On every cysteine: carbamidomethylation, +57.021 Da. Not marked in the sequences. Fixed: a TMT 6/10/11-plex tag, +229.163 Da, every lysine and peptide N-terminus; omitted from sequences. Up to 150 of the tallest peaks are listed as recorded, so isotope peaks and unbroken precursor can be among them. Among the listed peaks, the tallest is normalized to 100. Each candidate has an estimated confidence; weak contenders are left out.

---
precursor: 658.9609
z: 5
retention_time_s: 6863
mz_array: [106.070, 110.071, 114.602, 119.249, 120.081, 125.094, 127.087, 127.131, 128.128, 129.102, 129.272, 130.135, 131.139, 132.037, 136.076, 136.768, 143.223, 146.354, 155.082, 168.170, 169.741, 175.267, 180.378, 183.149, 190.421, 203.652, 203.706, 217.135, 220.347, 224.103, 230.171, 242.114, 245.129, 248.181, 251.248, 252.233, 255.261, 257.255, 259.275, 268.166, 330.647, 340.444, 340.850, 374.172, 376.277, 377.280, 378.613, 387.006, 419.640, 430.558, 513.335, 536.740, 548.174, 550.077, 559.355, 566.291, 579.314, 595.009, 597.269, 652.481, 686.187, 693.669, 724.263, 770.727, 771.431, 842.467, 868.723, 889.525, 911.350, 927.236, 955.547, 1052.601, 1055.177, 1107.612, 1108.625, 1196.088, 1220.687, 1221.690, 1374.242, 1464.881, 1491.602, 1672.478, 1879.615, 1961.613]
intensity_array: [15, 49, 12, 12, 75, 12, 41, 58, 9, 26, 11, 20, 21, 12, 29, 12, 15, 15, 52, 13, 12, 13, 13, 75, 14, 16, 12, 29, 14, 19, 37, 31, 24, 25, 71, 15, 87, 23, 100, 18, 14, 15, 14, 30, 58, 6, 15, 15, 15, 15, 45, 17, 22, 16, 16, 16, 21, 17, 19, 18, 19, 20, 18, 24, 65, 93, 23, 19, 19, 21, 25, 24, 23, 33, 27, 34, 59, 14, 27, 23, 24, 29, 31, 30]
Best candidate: HKDMHIPGSPFEFTVGPIAGGGSHK, 90%
Modifications: only the fixed ones | Chemical formula: C141[13C]12H235N36[15N]3O39S | Intensity explained: 36% | Bonds covered: 8 of 24 | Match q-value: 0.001 | Measured neutral mass: 3289.768 Da
Peaks accounted for: 376.277 [y(1)]; 513.335 [y(2)]; 771.431 [y(6)]; 842.467 [y(7)]; 955.547 [y(8)]; 1052.601 [y(9)]; 1107.612 [b(5)]; 1220.687 [b(6)]; 224.103 [int PGS-18]; 242.114 [int PGS]; 268.166 [int IPG]; 374.172 [int PFE]; 110.071 [H immonium]; 120.081 [F immonium]; 230.171 [intact tag]; 127.131 [reporter]; 128.128 [reporter]; 130.135 [reporter]; 131.139 [reporter]; 377.280 [y(1) M+1]; 1108.625 [b(5) M+1]; 1221.690 [b(6) M+1]

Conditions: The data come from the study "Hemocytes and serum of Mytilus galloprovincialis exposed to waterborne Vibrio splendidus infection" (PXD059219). Origin (species): Mytilus galloprovincialis. Recorded for this sample: run type: fraction series; material: hemocytes; tmt mix: 5 control and 5 Vibrio splendidus infected pools; fraction: high pH fraction 8. Digested with trypsin. Data were collected on LTQ Orbitrap Elite.